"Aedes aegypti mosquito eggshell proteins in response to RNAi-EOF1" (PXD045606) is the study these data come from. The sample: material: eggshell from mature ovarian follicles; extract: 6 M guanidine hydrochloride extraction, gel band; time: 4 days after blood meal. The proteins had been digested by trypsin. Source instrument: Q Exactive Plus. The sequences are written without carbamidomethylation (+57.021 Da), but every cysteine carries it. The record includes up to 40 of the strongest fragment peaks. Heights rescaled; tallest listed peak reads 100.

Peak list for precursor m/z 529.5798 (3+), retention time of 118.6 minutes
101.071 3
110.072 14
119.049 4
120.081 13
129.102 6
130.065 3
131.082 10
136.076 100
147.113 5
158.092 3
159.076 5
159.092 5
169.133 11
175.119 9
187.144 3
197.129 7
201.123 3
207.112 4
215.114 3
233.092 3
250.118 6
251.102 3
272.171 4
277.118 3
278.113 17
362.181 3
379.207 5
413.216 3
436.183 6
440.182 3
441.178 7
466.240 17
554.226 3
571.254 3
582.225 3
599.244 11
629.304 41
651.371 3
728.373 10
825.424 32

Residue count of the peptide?
13 amino acid residues.

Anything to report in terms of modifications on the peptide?
None.

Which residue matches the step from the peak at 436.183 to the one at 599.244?
The interval measures 163.061 and matches tyrosine (Y), residue mass 163.063.

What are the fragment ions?
175.119 (y1); 379.207 (y3); 466.240 (y4); 629.304 (y5); 728.373 (y6); 825.424 (y7); 413.216 (y7++); 159.076 (b2); 436.183 (b4); 599.244 (b5); 158.092 (y1-NH3); 215.114 (y2-NH3); 362.181 (y3-NH3); 131.082 (a2); 571.254 (a5); 169.133 (int. PV-CO); 197.129 (int. PV); 233.092 (int. YS-H2O); 250.118 (int. YN-CO); 251.102 (int. YS); 278.113 (int. YN); 441.178 (int. YNY); 120.081 (Imm-F); 136.076 (Imm-Y)

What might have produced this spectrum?
SAYNYYPVYSFGR (confidence 99%)

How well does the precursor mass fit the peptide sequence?
The deviation from the calculated m/z of 529.5807 is -1.6 ppm.